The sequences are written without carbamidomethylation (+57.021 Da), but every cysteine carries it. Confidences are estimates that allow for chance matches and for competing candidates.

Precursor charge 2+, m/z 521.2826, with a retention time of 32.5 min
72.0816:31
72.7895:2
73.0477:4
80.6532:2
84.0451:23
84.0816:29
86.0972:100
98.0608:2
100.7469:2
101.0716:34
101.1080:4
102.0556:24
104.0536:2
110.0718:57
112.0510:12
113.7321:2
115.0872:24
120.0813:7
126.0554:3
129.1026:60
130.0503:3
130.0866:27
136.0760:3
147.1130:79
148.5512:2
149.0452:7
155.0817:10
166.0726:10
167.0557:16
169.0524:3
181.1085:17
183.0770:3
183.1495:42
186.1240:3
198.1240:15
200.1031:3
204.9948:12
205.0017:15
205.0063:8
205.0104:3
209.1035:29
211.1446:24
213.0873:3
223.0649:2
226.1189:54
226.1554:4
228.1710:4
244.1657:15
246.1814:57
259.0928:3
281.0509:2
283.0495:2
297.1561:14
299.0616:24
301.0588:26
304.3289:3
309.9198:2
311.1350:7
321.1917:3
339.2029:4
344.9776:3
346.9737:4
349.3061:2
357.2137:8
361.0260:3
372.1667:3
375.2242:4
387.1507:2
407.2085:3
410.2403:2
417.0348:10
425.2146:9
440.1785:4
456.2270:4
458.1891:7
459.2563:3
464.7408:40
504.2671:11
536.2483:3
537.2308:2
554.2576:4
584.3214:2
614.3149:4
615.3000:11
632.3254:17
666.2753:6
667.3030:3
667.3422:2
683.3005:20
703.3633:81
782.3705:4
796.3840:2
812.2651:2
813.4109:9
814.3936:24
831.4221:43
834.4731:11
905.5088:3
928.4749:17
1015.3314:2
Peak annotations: imm V at 72.0816, imm E-H2O at 84.0451, imm K-NH3 at 84.0816, imm L/I at 86.0972, imm Q at 101.0716, imm K at 101.1080, imm E at 102.0556, y1-H2O at 129.1026, y1-NH3 at 130.0866, y1 at 147.1130, a2 at 183.1495, internal PQ-CO at 198.1240, internal QA at 200.1031, b2 at 211.1446, internal PQ at 226.1189, y2-H2O at 228.1710, y2 at 246.1814, internal EE at 259.0928, internal PQA at 297.1561, b3-H2O at 321.1917, b3 at 339.2029, y3-H2O at 357.2137, y3 at 375.2242, internal QEE at 387.1507, y7-H2O++ at 407.2085, b4 at 410.2403, internal PQAQ at 425.2146, y8-NH3++ at 456.2270, internal AQEE at 458.1891, y8++ at 464.7408, y4 at 504.2671, internal PQAQE at 554.2576, y5-H2O at 614.3149, y5-NH3 at 615.3000, y5 at 632.3254, b6 at 667.3422, internal PQAQEE at 683.3005, y6 at 703.3633, b7 at 796.3840, y7-H2O at 813.4109, y7-NH3 at 814.3936, y7 at 831.4221, y8 at 928.4749
Sequences that fit:
#1 LPQAQEEVK (secure)
Calculated mass: 1040.5502 Da
Explained intensity: 69%
Cleavages seen: 8 of 8
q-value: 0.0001

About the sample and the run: The proteins had been digested by trypsin. The spectra were recorded on Q Exactive.